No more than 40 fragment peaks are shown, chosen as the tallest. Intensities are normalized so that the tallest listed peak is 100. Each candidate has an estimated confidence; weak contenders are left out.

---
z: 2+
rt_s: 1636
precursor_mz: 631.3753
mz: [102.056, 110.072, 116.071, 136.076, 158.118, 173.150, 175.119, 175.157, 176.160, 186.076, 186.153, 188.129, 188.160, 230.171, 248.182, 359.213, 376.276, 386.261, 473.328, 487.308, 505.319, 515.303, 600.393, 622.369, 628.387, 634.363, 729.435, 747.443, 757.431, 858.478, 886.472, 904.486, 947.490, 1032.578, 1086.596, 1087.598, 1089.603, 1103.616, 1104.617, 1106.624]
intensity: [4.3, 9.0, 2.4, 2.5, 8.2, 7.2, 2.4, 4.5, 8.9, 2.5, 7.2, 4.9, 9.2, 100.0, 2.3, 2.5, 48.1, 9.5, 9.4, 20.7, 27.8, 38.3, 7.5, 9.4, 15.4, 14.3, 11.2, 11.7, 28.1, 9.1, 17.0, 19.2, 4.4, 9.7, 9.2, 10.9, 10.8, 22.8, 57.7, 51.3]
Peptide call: [+229.1629]-VEGIEEK[+229.1629]
ID confidence: more likely than not
Other possibilities: [+229.1629]-VGEIEEK[+229.1629] (less likely)
Peaks accounted for for the leading candidate: {"immonium E": 102.06, "cleaved tag": 230.17, "y(1)+": 376.28, "a(3)+": 487.31, "y(2)+": 505.32, "b(3)+": 515.30, "a(4)+": 600.39, "precursor-H2O++": 622.37, "b(4)+": 628.39, "y(3)+": 634.36, "y(4)-H2O+": 729.44, "y(4)+": 747.44, "b(5)+": 757.43, "a(6)+": 858.48, "b(6)+": 886.47}

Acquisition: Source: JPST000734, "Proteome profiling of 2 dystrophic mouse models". This one is from Mus musculus. Experimental condition: strain: C57BL/6 background; material: tibialis anterior muscle; health: mixed: healthy and Duchenne muscular dystrophy models; time: 80 weeks of age; multiplexed genotypes: wild type, mdx, mdx52 (3 mice each); fraction: IEF fraction 37. The digest was prepared with trypsin. Acquisition: HCD on Q Exactive.